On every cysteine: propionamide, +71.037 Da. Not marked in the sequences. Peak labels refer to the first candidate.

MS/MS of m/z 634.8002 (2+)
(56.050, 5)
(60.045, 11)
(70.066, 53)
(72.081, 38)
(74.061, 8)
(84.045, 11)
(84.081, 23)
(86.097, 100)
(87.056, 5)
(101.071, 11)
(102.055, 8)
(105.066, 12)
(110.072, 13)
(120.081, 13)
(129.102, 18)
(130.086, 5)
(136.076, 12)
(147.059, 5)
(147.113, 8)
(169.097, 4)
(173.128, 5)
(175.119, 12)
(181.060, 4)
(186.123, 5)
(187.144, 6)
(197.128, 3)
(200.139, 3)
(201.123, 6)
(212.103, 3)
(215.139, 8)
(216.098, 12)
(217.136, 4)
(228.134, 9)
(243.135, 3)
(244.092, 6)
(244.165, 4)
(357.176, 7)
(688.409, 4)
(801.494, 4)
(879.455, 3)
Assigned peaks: a1 (60.045); imm. V (72.081); imm. E-H2O (84.045); imm. L/I (86.097); imm. Q (101.071); imm. E (102.055); imm. Y (136.076); y1 (175.119); b2 (216.098); y7 (879.455)
Ranking: {"SQCALEEYVR": "50%", "SGARFHTSYDK": "5%"}
More than one peptide fits the precursor and some of the fragments.

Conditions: The material is from Homo sapiens. Digestion protease: trypsin. Instrument used: Q Exactive HF. Fragmentation used: HCD.